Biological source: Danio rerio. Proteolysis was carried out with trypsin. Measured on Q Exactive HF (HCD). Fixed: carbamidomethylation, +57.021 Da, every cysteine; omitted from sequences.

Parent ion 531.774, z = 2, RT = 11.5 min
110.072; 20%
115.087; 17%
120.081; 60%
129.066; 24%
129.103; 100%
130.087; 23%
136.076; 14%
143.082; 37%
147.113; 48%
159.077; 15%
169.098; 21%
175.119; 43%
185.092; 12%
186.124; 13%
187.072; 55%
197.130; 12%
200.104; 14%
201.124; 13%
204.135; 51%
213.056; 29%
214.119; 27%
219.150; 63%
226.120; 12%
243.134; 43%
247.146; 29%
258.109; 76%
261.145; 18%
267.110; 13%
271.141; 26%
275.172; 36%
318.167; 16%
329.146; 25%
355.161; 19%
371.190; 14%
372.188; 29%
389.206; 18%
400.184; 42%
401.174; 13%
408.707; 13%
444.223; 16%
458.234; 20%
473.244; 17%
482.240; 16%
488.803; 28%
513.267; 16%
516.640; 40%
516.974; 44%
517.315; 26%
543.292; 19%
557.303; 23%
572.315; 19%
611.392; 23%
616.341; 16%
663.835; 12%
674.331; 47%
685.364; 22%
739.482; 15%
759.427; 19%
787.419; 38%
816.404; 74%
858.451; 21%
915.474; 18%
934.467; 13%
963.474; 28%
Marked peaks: 147.113 y1 +K; 458.234 y4 +HSS; 557.303 y5 +V; 685.364 y6 +Q; 816.404 y7 +M; 408.707 y7²⁺; 963.474 y8 +F; 482.240 y8²⁺; 247.146 b2 +VF; 129.103 y1-H2O; 130.087 y1-NH3; 219.150 a2; 110.072 immonium H; 120.081 immonium F
Candidate sequences:
#1 VFMQVHSSK | very strong
Matched intensity: 30%
Bond coverage: 6 of 8
Protein match: Mitochondrial adenyl nucleotide antiporter SLC25A24 (slc25a24, Q66L49)
Position in protein: 221-229
Species: Danio rerio
Measured neutral mass: 1061.533 Da